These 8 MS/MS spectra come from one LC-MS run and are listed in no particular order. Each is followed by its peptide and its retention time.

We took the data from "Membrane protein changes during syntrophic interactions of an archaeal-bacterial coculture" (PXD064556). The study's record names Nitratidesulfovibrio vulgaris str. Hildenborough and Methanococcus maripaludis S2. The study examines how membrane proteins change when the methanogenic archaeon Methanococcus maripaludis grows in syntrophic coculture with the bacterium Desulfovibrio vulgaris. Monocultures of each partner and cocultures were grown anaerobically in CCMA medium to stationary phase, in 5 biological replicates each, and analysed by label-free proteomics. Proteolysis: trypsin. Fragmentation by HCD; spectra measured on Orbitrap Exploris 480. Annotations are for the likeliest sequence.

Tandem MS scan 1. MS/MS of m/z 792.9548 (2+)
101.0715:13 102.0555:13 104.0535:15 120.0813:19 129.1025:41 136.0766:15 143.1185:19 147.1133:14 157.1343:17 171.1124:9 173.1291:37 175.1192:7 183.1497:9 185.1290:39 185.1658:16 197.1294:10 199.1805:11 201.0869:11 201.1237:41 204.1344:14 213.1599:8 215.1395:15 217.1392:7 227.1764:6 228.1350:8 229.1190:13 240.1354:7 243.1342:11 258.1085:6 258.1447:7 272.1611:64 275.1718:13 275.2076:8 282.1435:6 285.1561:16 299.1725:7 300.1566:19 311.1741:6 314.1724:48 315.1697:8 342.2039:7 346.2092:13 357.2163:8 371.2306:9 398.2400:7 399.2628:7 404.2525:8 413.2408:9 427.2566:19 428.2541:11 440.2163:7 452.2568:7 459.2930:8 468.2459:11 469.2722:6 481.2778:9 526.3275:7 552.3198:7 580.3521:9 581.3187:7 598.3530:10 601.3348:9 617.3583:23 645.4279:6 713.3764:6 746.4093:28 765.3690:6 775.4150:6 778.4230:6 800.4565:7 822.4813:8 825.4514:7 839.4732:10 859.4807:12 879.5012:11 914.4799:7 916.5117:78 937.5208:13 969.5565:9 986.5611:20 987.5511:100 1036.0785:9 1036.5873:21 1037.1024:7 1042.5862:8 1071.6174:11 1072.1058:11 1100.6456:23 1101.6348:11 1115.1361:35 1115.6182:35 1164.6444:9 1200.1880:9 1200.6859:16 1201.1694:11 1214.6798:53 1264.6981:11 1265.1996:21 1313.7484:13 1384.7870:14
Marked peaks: 987.5511: y11 | 916.5117: y10 | 272.1611: b3 | 1214.6798: y13 | 201.1237: b2 | 129.1025: y1-H2O | 173.1291: a2 | 746.4093: y8 | 1100.6456: y12 | 617.3583: y7 | 300.1566: int(GIE) | 285.1561: int(AVN) | 204.1344: y2 | 1384.7870: y15 | 147.1133: y1 | 102.0555: E immonium | 1313.7484: y14 | 346.2092: y4 | 275.1718: y3 | 859.4807: y9 | 468.2459: b5-NH3 | 598.3530: b6 | 371.2306: b4 | 580.3521: b6-H2O | 459.2930: y5 | 357.2163: int(TLAA) | 822.4813: b9-NH3 | 258.1447: y3-NH3 | 299.1725: int(NLA) | 398.2400: int(AVNL) | 282.1435: int(GIE-H2O)
Candidate peptides:
  TVAVNLAGIEGTLAAGK: 0.99
RT (min): 49.8

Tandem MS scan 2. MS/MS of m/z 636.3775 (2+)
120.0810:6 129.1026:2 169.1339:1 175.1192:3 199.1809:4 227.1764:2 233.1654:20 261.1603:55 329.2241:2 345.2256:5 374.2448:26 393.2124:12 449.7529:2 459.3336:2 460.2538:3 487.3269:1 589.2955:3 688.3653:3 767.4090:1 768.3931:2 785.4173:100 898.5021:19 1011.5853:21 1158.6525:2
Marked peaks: 785.4173: y7 | 261.1603: b2 | 374.2448: b3 | 1011.5853: y9 | 233.1654: a2 | 898.5021: y8 | 393.2124: y7^2 | 120.0810: F immonium | 345.2256: y3 | 199.1809: int(II-CO) | 589.2955: y5 | 688.3653: y6 | 175.1192: y1 | 460.2538: y4 | 449.7529: y8^2 | 768.3931: y7-NH3 | 1158.6525: y10 | 459.3336: a4 | 227.1764: int(II) | 487.3269: b4 | 767.4090: y7-H2O
Candidate peptides:
  IFIIPVEDAVR: 0.99
RT (min): 36.4

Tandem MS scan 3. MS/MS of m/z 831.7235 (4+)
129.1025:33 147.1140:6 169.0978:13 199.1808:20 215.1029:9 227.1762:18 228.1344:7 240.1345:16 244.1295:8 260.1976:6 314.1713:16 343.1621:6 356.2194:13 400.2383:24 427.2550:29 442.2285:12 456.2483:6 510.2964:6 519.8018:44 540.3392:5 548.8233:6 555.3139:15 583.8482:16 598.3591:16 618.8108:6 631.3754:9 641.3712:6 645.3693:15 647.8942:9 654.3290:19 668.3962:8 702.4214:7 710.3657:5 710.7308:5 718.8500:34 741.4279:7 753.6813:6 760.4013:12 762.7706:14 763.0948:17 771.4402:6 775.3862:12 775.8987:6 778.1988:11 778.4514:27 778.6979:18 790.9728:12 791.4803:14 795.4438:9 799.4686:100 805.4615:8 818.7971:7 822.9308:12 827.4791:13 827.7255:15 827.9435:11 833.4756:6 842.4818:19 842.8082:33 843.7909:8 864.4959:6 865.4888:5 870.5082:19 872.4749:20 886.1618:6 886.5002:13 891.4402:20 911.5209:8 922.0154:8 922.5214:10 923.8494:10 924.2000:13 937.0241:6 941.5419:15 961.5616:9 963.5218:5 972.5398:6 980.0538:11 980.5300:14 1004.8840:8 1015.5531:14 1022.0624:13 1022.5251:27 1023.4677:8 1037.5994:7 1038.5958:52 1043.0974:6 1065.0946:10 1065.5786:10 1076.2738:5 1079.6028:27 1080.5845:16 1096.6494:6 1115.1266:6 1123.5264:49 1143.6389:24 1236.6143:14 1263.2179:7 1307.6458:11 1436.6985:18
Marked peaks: 799.4686: y8 | 1038.5958: y11 | 519.8018: y11^2 | 129.1025: y1-H2O | 1079.6028: b20^2 | 778.4514: y30^4 M+1 | 400.2383: y8^2 | 1143.6389: b21^2 | 872.4749: y17^2 | 870.5082: y9 | 842.4818: b24^3 | 778.6979: y30^4 M+2 | 240.1345: int(PAA) | 314.1713: b3 | 598.3591: b11^2 | 583.8482: y12^2 | 941.5419: y10 | 555.3139: b5 | 827.7255: p-NH3^4 M+1 | 1015.5531: y20^2 | 791.4803: b15^2 M+1 | 762.7706: b21^3 | 1022.0624: b19^2 | 827.4791: p-NH3^4 | 169.0978: int(PA) | 886.5002: y26^3 M+1 | 442.2285: b4 | 790.9728: b15^2 | 778.1988: y30^4 | 922.5214: b17^2 M+1 | 923.8494: y27^3 | 1065.0946: y21^2 | 215.1029: b2 | 631.3754: y6 | 961.5616: y28^3 | 647.8942: b12^2 | 922.0154: b17^2 | 911.5209: b8 | 244.1295: int(KD) | 668.3962: b6 | 702.4214: y7 | 228.1344: int(VQ) | 818.7971: b23^3 | 1263.2179: b24^2 | 741.4279: y15^2 | 1096.6494: b10 | 548.8233: b10^2 | 864.4959: b16^2 | 972.5398: b18^2 | 456.2483: int(DVQL) | 641.3712: y13^2 | 147.1140: y1 | 260.1976: y2 | 886.1618: y26^3 | 343.1621: int(DVQ) | 963.5218: b18-H2O^2
Candidate peptides:
  VDVQLLKDGKVVASKFDTVDKPAAPAAATQLK: 0.99
Probable second peptide in the scan: IIEALTMMDKENVR (2+, m/z 831.94): 227.1762: b2 | 356.2194: b3 | 427.2550: b4 | 540.3392: b5 | 645.3693: y5 | 760.4013: y6 | 891.4402: y7 | 1123.5264: y9 | 1236.6143: y10 | 1307.6458: y11 | 1436.6985: y12
RT (min): 28.5

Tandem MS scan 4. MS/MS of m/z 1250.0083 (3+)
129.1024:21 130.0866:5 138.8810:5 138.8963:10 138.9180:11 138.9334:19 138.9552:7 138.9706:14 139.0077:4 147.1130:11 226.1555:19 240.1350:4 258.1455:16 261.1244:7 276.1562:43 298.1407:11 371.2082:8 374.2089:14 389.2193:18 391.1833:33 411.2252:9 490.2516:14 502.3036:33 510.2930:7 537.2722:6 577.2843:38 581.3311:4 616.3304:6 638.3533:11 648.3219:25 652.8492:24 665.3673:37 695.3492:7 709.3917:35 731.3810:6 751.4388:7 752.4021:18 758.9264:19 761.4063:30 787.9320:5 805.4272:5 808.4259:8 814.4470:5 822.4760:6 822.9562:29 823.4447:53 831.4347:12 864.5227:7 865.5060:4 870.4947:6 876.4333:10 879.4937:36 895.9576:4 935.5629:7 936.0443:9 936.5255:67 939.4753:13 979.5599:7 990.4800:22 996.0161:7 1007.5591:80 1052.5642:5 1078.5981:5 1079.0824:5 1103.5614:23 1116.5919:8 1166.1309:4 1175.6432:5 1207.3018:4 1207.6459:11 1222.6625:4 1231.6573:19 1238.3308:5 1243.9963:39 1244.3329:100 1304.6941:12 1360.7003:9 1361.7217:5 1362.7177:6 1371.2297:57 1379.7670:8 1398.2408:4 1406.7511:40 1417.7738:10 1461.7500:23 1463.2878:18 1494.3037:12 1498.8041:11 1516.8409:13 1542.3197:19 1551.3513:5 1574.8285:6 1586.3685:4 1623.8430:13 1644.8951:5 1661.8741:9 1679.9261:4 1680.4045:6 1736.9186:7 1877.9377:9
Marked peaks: 1244.3329: p-NH3^3 | 1007.5591: b9 | 936.5255: b8 | 1371.2297: y25^2 | 823.4447: b7 | 276.1562: y2 | 1406.7511: y26^2 | 1243.9963: p-H2O^3 | 577.2843: y5 | 665.3673: b5 | 879.4937: b16^2 | 709.3917: b13^2 | 391.1833: y3 | 502.3036: b4 | 761.4063: y7 | 822.9562: b15^2 | 648.3219: y6 | 652.8492: b12^2 | 1103.5614: y10 | 1461.7500: y13 | 990.4800: y9 | 129.1024: y1-H2O | 226.1555: b2 | 1542.3197: y29^2 | 1231.6573: y11 | 758.9264: b14^2 | 752.4021: b6 | 389.2193: b3 | 1463.2878: y27^2 | 258.1455: y2-H2O | 490.2516: y4 | 374.2089: int(PYL) | 1623.8430: y30^2 | 939.4753: y17^2 | 1516.8409: b14 | 1494.3037: b27^2 | 831.4347: y15^2 | 1304.6941: b12 | 638.3533: int(PAELVQ) | 147.1130: y1 | 298.1407: int(PAE) | 1498.8041: y28^2 | 1207.6459: y33^3 M+1 | 876.4333: y8 | 1417.7738: b13 | 1661.8741: y15 | 1360.7003: y12 | 411.2252: int(PAEL) | 936.0443: b17^2 | 1877.9377: y17 | 1379.7670: b25^2 | 1116.5919: y20^2 | 371.2082: b3-H2O | 996.0161: y18^2 | 1736.9186: b32^2 | 261.1244: int(PY) | 510.2930: int(PAELV) | 979.5599: b18^2 | 537.2722: int(PYLY) | 1680.4045: y31^2 | 616.3304: y11^2 | 1574.8285: y14 | 1362.7177: y25-NH3^2 | 731.3810: y13^2 | 870.4947: b16-H2O^2 | 814.4470: b15-NH3^2 | 1079.0824: b20-NH3^2 | 805.4272: b7-H2O | 1052.5642: y19^2 | 1175.6432: b11 | 1644.8951: b15 | 1078.5981: b20-H2O^2 | 130.0866: y1-NH3 | 1398.2408: y26-NH3^2 | 240.1350: int(APA) | 1207.3018: y33^3 | 1166.1309: y21^2 | 895.9576: y16^2 | 1586.3685: b29^2 | 1222.6625: y22^2
Candidate peptides:
  KPYLYSAIAPAELVQLISESITEKLNDLASVDEK: 0.99
RT (min): 56.2

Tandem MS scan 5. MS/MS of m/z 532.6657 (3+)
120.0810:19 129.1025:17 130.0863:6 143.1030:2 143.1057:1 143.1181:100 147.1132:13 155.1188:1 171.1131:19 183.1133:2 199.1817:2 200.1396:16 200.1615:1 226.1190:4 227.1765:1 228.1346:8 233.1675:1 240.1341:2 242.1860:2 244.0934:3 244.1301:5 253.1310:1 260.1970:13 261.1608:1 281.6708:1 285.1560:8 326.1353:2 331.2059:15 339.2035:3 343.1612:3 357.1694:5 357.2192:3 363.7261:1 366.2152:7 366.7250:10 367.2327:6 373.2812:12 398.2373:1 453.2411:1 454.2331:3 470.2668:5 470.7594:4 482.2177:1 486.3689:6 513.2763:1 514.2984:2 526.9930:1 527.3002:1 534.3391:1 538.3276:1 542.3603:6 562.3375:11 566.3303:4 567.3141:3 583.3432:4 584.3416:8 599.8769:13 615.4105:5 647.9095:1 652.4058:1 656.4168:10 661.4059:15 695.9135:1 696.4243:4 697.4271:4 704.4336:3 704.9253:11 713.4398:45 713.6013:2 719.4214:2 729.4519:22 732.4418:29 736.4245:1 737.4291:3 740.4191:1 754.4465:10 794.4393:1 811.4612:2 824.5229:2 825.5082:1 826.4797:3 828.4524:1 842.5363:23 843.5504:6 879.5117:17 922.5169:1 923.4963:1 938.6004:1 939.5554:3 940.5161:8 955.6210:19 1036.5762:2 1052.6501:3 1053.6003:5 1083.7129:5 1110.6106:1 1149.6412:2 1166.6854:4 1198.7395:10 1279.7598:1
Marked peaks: 143.1181: a2 | 713.4398: y12^2 | 842.5363: y7 | 729.4519: y6 | 955.6210: y8 | 171.1131: b2 | 129.1025: y1-H2O | 200.1396: int(IN-CO) | 260.1970: y2 | 599.8769: y10^2 | 147.1132: y1 | 373.2812: y3 | 704.9253: y12-NH3^2 | 1198.7395: y10 | 656.4168: y11^2 | 754.4465: b7 | 285.1560: b3 | 228.1346: int(IN) | 130.0863: y1-NH3 | 542.3603: y9^2 | 486.3689: y4 | 244.1301: int(DK) | 1083.7129: y9 | 615.4105: y5 | 343.1612: int(NLD) | 704.4336: y12-H2O^2 | 244.0934: int(NE) | 824.5229: y7-H2O | 242.1860: y2-H2O | 199.1817: int(LI-CO) | 825.5082: y7-NH3 | 938.6004: y8-NH3 | 1110.6106: b10 | 398.2373: b4 | 526.9930: p-NH3^3 | 227.1765: int(LI) | 647.9095: y11-NH3^2
Candidate peptides:
  GINLDKLINEILLK: 0.99
RT (min): 50.7

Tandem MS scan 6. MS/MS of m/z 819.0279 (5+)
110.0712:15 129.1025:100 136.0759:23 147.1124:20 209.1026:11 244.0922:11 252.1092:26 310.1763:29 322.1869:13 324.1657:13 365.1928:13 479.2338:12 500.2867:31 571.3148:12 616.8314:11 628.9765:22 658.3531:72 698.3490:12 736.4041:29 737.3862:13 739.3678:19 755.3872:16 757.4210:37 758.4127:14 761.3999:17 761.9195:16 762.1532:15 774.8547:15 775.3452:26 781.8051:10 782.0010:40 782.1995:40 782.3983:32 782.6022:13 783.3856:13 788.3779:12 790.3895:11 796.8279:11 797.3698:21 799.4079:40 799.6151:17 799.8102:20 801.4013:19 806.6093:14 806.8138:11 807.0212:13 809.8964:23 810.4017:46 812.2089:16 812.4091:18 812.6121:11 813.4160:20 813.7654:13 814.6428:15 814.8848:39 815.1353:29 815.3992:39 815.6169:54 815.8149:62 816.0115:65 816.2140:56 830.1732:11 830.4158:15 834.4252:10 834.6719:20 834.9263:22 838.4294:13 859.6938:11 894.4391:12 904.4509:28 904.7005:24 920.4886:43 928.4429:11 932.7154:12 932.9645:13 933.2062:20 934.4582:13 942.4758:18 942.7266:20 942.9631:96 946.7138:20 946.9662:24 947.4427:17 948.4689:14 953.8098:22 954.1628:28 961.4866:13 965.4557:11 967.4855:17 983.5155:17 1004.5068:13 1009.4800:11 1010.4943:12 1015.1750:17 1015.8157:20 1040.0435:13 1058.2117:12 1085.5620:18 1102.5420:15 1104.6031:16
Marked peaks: 129.1025: y1-H2O | 942.9631: y17^2 | 658.3531: y7 | 816.0115: p-NH3^5 M+2 | 815.8149: p-NH3^5 M+1 | 816.2140: p-NH3^5 M+3 | 815.6169: p-NH3^5 | 920.4886: y9 | 782.1995: y34^5 M+2 | 782.0010: y34^5 M+1 | 757.4210: y8 | 782.3983: y34^5 M+3 | 500.2867: y5 | 736.4041: b19^3 | 136.0759: Y immonium | 953.8098: b24^3 | 628.9765: y17^3 | 147.1124: y1 | 739.3678: b7 | 983.5155: b17^2 | 967.4855: b9 | 1015.1750: b26^3 | 755.3872: y14^2 | 110.0712: H immonium | 961.4866: y25^3 | 1004.5068: y26^3 | 324.1657: b3 | 934.4582: y17-NH3^2 | 838.4294: b8 | 1040.0435: b18^2 | 571.3148: y6 | 894.4391: y16^2 | 616.8314: y12^2 | 781.8051: y34^5
Candidate peptides:
  VSHSQSLVELEEKEKIELKPYDYNPSKYVSAPANAK: 0.99
RT (min): 27.0

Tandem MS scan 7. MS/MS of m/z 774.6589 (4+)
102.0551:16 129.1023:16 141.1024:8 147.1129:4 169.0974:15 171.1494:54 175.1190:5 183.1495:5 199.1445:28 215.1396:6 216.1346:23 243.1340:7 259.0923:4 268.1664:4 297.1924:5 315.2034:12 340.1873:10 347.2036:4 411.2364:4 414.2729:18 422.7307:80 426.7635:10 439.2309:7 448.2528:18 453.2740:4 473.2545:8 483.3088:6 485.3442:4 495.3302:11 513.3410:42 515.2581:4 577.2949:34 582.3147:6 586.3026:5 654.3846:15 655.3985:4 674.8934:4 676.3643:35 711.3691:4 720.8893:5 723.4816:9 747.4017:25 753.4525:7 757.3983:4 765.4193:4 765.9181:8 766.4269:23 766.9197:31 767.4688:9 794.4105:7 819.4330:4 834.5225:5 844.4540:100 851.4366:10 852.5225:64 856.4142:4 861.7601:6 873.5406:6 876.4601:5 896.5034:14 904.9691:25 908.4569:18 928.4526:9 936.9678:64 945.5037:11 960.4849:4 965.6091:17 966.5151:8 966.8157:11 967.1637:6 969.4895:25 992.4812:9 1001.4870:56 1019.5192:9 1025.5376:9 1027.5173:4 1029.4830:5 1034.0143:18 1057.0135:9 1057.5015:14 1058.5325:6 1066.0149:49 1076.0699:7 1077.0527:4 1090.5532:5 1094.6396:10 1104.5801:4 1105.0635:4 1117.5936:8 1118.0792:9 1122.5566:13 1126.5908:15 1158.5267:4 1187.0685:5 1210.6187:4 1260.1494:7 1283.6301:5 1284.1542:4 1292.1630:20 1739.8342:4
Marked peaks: 844.4540: y8 | 422.7307: y8^2 | 852.5225: b8 | 936.9678: y17^2 | 1001.4870: y18^2 | 171.1494: a2 | 1066.0149: y19^2 | 513.3410: b5 | 676.3643: y6 | 577.2949: y5 | 199.1445: b2 | 747.4017: y7 | 969.4895: y18-CH4SO^2 | 904.9691: y17-CH4SO^2 | 216.1346: int(SK) | 1034.0143: y19-CH4SO^2 | 414.2729: b4 | 448.2528: y4 | 908.4569: y16^2 | 965.6091: b9 | 102.0551: E immonium | 1126.5908: b20^2 | 169.0974: int(PA) | 1057.5015: y19-NH3^2 | 1122.5566: y20^2 | 315.2034: int(VSK) | 495.3302: b5-H2O | 945.5037: y9 | 340.1873: int(PLE) | 1094.6396: b10 | 851.4366: y15^2 | 426.7635: b8^2 | 992.4812: y18-H2O^2 | 723.4816: b7 | 928.4526: y17-NH3^2 | 1019.5192: b18^2 | 1118.0792: b20-NH3^2 | 1057.0135: y19-H2O^2 | 141.1024: int(PA-CO) | 1117.5936: b20-H2O^2 | 473.2545: y9^2 | 1076.0699: b19^2 | 243.1340: int(LE) | 794.4105: y14^2 | 1260.1494: b23^2 | 861.7601: y23^3 | 215.1396: int(LT) | 483.3088: b9^2 | 582.3147: int(PLEIE) | 1283.6301: y23-NH3^2 | 1187.0685: y21^2 | 175.1190: y1 | 720.8893: y13^2 | 297.1924: b6-NH3^2 | 1090.5532: y20-CH4SO^2 | 876.4601: y16-CH4SO^2 | 834.5225: b8-H2O | 268.1664: b3-H2O | 347.2036: y3 | 259.0923: int(EE) | 819.4330: y15-CH4SO^2 | 453.2740: int(PLEI) | 1210.6187: b22^2 | 485.3442: a5
Candidate peptides:
  VVSKVPLEIEEGNNM[Oxidation]RPELTPAVETTAR: 0.99
RT (min): 25.5

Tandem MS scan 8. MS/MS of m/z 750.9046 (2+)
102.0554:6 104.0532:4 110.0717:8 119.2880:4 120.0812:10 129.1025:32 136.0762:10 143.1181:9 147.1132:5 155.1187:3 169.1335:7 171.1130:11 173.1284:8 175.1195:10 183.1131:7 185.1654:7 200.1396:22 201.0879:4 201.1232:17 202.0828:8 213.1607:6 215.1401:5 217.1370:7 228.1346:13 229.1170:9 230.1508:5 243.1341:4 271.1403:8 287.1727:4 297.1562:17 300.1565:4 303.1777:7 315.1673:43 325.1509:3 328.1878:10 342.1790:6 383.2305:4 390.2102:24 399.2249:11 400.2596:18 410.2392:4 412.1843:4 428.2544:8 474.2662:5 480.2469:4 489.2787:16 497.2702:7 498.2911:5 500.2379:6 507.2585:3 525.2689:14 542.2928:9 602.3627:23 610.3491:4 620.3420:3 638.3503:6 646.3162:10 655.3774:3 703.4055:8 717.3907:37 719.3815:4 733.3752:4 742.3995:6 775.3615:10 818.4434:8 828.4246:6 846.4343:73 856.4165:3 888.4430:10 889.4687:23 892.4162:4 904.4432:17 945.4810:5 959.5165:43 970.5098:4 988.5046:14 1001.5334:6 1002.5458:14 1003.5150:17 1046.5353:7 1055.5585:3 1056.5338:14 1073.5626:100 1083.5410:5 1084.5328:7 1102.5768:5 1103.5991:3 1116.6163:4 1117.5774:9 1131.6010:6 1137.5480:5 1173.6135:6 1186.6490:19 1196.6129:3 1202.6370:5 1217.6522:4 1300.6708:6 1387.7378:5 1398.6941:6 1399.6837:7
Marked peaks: 1073.5626: y10 | 846.4343: y8 | 315.1673: b3 | 959.5165: y9 | 717.3907: y7 | 390.2102: y4 | 602.3627: y6 | 200.1396: int(NI-CO) | 1186.6490: y11 | 201.1232: b2 | 297.1562: b3-H2O | 489.2787: y5 | 525.2689: b5-NH3 | 1056.5338: y10-NH3 | 228.1346: int(NI) | 175.1195: y1 | 542.2928: b5 | 428.2544: b4 | 173.1284: a2 | 202.0828: int(SN) | 183.1131: b2-H2O | 185.1654: int(LV-CO) | 303.1777: y3 | 342.1790: int(NIN) | 742.3995: p-NH3^2 | 102.0554: E immonium | 638.3503: b6-NH3 | 828.4246: y8-H2O | 213.1607: int(LV) | 215.1401: int(LE-CO) | 410.2392: b4-H2O | 243.1341: int(LE) | 287.1727: a3 | 655.3774: b6 | 1055.5585: y10-H2O
Candidate peptides:
  LSNINLEDLVSGAR: 0.99
Probable second peptide in the scan: DLVAVVGEEALTER (2+, m/z 750.90): 229.1170: b2 | 328.1878: b3 | 399.2249: b4 | 498.2911: b5 | 904.4432: y8 | 1102.5768: y10 | 1173.6135: y11
RT (min): 36.4